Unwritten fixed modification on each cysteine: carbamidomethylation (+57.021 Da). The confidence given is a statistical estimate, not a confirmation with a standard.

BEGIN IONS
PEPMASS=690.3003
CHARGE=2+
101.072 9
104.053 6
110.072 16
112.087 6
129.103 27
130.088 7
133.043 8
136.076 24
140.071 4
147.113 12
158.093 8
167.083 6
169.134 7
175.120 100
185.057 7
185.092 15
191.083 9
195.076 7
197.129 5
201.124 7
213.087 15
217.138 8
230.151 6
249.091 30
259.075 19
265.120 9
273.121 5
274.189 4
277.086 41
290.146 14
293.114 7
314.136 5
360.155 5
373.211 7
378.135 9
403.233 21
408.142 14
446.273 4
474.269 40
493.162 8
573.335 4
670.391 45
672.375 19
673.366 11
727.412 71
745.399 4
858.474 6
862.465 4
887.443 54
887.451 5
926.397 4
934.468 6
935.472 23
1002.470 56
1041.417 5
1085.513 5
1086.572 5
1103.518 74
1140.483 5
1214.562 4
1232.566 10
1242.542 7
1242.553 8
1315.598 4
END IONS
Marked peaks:
175.120	y(1)
290.146	y(2)
403.233	y(3)
474.269	y(4)
573.335	y(5)
670.391	y(6)
727.412	y(7)
887.443	y(8)
1002.470	y(9)
1103.518	y(10)
1232.566	y(11)
277.086	b(2)
378.135	b(3)
493.162	b(4)
158.093	y(1)-NH3
273.121	y(2)-NH3
1085.513	y(10)-H2O
1214.562	y(11)-H2O
213.087	b(2)-CH4SO
259.075	b(2)-H2O
314.136	b(3)-CH4SO
249.091	a(2)
169.134	internal-PV-CO
197.129	internal-PV
104.053	imm. M
112.087	imm. R-NH3
133.043	imm. C(cam)
Best candidate: M[Oxidation]ETDCGPVALDR (prob. 99%)
Modified residues: oxidation on M1
Monoisotopic mass: 1378.5857 Da
Error: +0.3 ppm
Matched intensity: 67%
Cleavages seen: 11 of 11
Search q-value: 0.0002
From protein: Glucose-6-phosphate dehydrogenase subunit (SRIMR7_31465, A0ABY3Z8Q1)
Residues: 242-253
Measured neutral mass: 1378.586 Da

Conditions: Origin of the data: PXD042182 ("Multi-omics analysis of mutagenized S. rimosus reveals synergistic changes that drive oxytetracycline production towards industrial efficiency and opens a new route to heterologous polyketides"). Sample: Streptomyces rimosus subsp. rimosus. Sample details: material: cells. Peptides were produced with trypsin as the protease. MS instrument: Q Exactive HF. Note that fragments of known charge are reported as if singly charged.